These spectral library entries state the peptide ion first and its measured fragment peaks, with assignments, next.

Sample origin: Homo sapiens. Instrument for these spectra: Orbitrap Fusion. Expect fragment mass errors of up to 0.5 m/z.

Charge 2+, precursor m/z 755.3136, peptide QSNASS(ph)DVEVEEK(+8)
129.11   13, 137.08   47 y1-H2O, 155.08   51 y1, 170.07   15
171.10   20, 185.12   15, 188.06   12 a2, 189.10   18
198.09   17 b2-H2O, 199.12   25 b2-NH3, 201.13   13, 216.16   23 b2
217.14   12, 229.17   19, 248.13   16, 266.18   40 y2-H2O
284.16   47 y2, 295.06   48, 312.19   16 b3-H2O, 313.12   100 b3-NH3
314.15   24, 355.19   12, 356.21   16, 358.21   13
383.15   23 b4-H2O, 384.16   36 b4-NH3, 385.16   12 b4-NH3 13C, 395.24   55 y3-H2O
396.26   12 y3-H2O 13C, 413.18   44 y3, 414.16   13 y3 13C, 482.22   12
497.30   13, 512.32   46 y4, 513.35   22, 581.30   21
620.16   14, 637.31   16, 641.34   40 y5, 642.22   17 y5 13C
655.35   15 b6, 668.08   15, 679.43   13, 688.46   30
689.27   21, 697.50   18, 740.39   33 y6, 741.36   15 y6 13C
744.80   12, 746.97   20, 855.53   15 y7, 924.50   29 y8-H3PO4
925.49   18 y8-H3PO4 13C, 976.46   32, 977.38   22, 981.44   13
993.45   45, 994.46   32, 995.40   15, 1011.48   46 y9-H3PO4
1012.48   38, 1022.34   12 y8, 1064.43   12, 1083.51   12
Confidence in the match: good, 85%
Other candidates: QSNAS(ph)SDVEVEEK(+8) [speculative, 10%]